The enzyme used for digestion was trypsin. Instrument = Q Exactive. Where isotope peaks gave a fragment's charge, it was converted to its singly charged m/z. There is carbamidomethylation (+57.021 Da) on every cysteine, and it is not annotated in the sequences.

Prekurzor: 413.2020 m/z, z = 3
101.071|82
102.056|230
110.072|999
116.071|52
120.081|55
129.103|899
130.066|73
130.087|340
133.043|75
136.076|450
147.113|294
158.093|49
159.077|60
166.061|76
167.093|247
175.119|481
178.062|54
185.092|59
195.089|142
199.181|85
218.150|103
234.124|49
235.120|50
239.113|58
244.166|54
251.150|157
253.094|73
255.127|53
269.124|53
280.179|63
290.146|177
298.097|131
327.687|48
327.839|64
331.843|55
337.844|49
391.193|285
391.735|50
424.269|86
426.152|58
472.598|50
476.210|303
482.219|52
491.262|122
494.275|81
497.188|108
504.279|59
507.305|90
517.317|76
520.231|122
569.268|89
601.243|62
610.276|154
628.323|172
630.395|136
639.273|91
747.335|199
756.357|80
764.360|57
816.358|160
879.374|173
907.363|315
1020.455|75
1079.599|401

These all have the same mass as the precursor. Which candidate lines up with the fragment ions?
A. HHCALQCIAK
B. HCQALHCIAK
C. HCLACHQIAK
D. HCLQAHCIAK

(B)
The counts of b and y ions that match are 6 for A, 11 for B, 6 for C and 9 for D.

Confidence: 99%
Fragment ions:
101.071 imm(Q)
110.072 imm(H)
129.103 y1-H2O
130.087 y1-NH3
133.043 imm(C(cam))
147.113 y1
218.150 y2
298.097 b2
426.152 b3
482.219 int(ALHC)
491.262 y4
497.188 b4
610.276 b5
628.323 y5
747.335 b6
879.374 a7
907.363 b7
1020.455 b8